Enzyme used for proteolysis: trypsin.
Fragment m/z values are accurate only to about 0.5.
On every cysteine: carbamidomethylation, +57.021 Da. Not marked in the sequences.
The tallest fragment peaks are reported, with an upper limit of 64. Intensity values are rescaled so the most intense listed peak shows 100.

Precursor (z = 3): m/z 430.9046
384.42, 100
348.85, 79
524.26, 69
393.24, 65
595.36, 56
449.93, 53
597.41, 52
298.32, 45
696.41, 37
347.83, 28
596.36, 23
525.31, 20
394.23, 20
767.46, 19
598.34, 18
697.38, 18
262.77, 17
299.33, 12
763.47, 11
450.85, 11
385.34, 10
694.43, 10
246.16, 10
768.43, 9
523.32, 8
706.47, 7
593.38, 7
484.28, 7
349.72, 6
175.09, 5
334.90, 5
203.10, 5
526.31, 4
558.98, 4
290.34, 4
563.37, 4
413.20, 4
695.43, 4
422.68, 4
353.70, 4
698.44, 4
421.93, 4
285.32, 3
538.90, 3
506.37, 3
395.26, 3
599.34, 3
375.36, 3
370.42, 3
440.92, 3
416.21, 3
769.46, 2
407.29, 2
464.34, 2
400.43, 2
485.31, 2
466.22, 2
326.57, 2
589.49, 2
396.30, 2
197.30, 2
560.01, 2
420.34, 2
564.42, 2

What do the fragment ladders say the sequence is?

Precursor: m/z 430.9046; charge: 3+; neutral mass: 1289.692 Da.

Starting from water plus a proton (19.018), the y series reads from the C-terminus:
y1 175.09: +156.07 = R
y2 246.16: +71.07 = A
y3 393.24: +147.08 = F
y4 524.26: +131.02 = M
y5 595.36: +71.10 = A
y6 694.43: +99.07 = V
Final y -> MH+: 596.27 = a gap of unknown composition

From a start of one proton (1.007), the b ions read from the N-terminal end:
b? 484.28: +483.27 = a gap of unknown composition
b? 597.41: +113.13 = L/I
b? 696.41: +99.00 = V
b? 767.46: +71.05 = A

The steps fix {483.27}LVAMFAR, where a mass stands for residues that they leave open. Leu and Ile weigh the same, so both are written L.

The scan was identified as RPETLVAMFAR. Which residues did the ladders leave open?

- RPET: calculated 483.244, observed 483.27
The peptide's calculated mass is 1289.691 Da.

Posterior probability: 99%
Fragment ions: 384.42 b7^2 | 348.85 b6^2 | 524.26 y4 | 393.24 y3 | 595.36 y5 | 449.93 b8^2 | 597.41 b5 | 298.32 y5^2 | 696.41 b6 | 347.83 y6^2 | 596.36 y5 isotope | 525.31 y4 isotope | 394.23 y3 isotope | 767.46 b7 | 598.34 b5 isotope | 697.38 b6 isotope | 262.77 y4^2 | 694.43 y6 | 246.16 y2 | 768.43 b7 isotope | 523.32 b9^2 | 484.28 b4 | 175.09 y1 | 695.43 y6 isotope | 485.31 b4 isotope | 466.22 b4-18